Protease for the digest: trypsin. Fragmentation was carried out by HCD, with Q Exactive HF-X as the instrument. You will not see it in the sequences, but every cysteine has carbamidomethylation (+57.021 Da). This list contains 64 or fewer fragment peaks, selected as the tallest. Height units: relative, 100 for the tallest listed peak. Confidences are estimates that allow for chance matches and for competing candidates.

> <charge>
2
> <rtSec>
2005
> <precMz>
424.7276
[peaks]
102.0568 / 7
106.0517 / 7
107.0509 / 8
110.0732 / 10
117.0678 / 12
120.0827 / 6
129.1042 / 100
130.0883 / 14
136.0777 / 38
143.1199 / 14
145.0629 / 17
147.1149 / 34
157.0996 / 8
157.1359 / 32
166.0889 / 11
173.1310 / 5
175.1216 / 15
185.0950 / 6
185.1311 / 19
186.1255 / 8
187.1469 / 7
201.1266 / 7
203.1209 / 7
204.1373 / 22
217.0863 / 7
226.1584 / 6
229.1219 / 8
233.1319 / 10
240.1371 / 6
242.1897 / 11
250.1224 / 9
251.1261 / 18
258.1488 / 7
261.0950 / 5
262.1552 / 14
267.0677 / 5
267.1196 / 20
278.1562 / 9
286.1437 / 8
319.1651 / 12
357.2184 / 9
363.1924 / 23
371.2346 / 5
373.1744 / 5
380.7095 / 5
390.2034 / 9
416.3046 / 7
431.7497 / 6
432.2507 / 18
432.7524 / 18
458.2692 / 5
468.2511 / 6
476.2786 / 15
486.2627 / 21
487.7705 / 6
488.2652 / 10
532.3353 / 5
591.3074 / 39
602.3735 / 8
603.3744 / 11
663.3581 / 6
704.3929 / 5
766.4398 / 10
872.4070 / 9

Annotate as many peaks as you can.
102.06 = immonium E | 106.05 = y1 | 117.07 = a2 | 145.06 = b2 | 217.09 = y2-H2O | 240.14 = b3-H2O | 258.15 = b3 | 286.14 = GID internal | 357.22 = DLK internal | 363.19 = y3 | 371.23 = LKE internal | 373.17 = b4 | 458.27 = y4-H2O | 468.25 = b5-H2O | 476.28 = y4 | 486.26 = b5 | 591.31 = y5 | 704.39 = y6

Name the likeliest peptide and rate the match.
SGIDLKES
Certainty: 99%
Lower-ranked matches: nothing close

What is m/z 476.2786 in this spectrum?
Peak m/z 476.2786 -> y4: the last 4 residues (LKES), charge 1+.

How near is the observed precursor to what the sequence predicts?
Error +14.1 ppm vs. calculated m/z 424.7216.

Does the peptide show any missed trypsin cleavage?
1, C-terminal to K6.

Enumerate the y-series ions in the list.
y1, y3, y4, y5 and y6.